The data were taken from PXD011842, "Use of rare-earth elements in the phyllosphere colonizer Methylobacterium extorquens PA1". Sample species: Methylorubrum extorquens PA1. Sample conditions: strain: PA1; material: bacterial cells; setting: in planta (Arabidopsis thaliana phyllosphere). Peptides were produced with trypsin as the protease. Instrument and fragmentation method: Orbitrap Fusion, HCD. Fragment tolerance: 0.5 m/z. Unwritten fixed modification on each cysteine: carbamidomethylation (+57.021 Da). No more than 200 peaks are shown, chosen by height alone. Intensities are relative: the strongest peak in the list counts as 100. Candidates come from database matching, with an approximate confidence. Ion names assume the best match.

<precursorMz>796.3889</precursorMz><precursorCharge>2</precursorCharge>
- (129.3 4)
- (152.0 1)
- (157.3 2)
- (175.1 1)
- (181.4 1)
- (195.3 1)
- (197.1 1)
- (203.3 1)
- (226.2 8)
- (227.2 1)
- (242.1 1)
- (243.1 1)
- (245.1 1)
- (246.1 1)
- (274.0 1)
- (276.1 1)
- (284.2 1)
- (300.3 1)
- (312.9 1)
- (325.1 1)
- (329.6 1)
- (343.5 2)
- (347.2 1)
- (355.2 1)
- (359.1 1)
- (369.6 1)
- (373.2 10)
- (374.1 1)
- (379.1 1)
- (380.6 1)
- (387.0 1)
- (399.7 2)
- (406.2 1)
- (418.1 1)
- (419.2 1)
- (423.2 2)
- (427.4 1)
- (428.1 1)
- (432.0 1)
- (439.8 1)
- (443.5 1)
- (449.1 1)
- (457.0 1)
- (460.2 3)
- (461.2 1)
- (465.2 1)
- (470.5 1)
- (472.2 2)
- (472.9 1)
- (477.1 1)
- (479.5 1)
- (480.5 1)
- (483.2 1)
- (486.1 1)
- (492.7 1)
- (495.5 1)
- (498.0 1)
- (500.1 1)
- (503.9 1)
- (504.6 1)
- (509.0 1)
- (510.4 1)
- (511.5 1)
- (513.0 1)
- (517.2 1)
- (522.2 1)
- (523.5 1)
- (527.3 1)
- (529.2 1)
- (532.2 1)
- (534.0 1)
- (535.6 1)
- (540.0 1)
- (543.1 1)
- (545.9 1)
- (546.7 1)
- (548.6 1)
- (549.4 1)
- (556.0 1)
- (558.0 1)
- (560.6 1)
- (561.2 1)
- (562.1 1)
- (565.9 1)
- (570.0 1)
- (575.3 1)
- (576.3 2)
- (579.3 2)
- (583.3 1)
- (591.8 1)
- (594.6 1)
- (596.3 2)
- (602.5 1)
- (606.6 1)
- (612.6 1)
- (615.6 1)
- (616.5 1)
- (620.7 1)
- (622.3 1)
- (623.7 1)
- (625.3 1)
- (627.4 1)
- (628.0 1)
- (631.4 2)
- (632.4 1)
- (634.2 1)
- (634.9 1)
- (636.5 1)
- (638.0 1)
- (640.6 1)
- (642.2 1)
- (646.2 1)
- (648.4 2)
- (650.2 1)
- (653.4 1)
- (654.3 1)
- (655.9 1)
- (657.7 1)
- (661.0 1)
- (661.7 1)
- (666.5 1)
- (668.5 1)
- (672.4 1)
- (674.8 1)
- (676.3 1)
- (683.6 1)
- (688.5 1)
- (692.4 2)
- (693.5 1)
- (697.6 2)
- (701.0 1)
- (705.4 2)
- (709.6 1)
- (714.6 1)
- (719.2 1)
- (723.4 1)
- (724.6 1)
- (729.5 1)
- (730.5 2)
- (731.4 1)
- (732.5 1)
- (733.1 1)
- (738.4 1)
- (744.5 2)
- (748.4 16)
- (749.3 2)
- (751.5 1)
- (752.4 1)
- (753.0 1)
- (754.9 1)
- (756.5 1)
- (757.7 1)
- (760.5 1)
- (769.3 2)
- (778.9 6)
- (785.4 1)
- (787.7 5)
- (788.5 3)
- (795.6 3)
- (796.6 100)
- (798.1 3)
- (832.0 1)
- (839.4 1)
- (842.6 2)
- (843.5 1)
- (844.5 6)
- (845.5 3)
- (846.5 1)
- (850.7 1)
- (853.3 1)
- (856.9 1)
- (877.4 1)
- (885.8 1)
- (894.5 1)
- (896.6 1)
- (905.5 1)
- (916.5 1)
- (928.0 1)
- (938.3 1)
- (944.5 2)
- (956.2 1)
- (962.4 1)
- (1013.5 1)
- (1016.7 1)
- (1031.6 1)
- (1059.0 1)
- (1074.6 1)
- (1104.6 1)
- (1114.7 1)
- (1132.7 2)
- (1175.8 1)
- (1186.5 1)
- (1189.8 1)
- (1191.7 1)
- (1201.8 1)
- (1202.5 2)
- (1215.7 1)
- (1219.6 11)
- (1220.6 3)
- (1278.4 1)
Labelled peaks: b8 = 748.4, b13 = 1219.6, y3 = 373.2, y8 = 844.5, parent-H2O++ = 787.7, a1 = 129.3, b13 isotope = 1220.6, y4 = 460.2, y6 = 648.4, b8 isotope = 749.3, b12 = 1132.7, b10 = 944.5, y6-NH3 = 631.4, b6 = 576.3, y5 = 561.2, a10 = 916.5, y3 isotope = 374.1, b11 = 1031.6, y3-H2O = 355.2, y13 = 1215.7, a4 = 406.2
Matches:
1. RGYGAAGDPVSTSPKE: 99%
Formula: C67H106N20O25
Calculated monoisotopic mass: 1590.7638 Da
Explained intensity: 22%
Bonds covered: 7 of 15
Protein match: Uncharacterized protein (TK0001_3711, A0A2N9ASQ8)
Position in protein: 111-126
Measured neutral mass: 1590.763 Da
Residues the ladder does not order: R1-Y3, G4-A6, G7-D8, P9-V10, P14-E16